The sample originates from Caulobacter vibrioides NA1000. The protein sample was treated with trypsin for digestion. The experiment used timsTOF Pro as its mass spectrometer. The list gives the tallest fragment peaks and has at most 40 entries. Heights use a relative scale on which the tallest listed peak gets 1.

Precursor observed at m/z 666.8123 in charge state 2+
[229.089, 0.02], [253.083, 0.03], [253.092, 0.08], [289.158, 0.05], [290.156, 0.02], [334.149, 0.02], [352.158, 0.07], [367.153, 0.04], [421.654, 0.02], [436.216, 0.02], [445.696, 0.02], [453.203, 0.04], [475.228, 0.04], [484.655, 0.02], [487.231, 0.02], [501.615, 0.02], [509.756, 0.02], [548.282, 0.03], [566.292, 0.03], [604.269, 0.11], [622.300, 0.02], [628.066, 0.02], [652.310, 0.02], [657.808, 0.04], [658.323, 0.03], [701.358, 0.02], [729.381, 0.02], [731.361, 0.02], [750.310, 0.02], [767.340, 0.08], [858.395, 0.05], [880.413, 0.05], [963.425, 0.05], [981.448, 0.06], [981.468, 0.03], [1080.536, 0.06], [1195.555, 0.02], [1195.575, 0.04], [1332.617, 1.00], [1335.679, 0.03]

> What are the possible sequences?
HDVTLYEADNR
Certainty: confident, 99%

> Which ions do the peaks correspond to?
253.092 b2, 289.158 y2, 334.149 b3-18, 352.158 b3, 453.203 b4, 475.228 y4, 548.282 b5-18, 566.292 b5, 604.269 y5, 657.808 prec-18^2+, 750.310 y6-17, 767.340 y6, 858.395 b7, 880.413 y7, 981.468 y8, 1080.536 y9, 1195.555 y10, 1332.617 prec

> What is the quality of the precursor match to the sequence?
-0.4 ppm, based on a calculated m/z of 666.8126.

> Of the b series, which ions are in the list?
b2, b3, b4, b5 and b7.

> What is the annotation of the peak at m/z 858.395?
Peak at m/z 858.395, assigned b7: the first 7 residues (HDVTLYE), charge 1+.

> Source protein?
FAD dependent oxidoreductase (CCNA_02683, A0A0H3CB78), residues 30 to 40.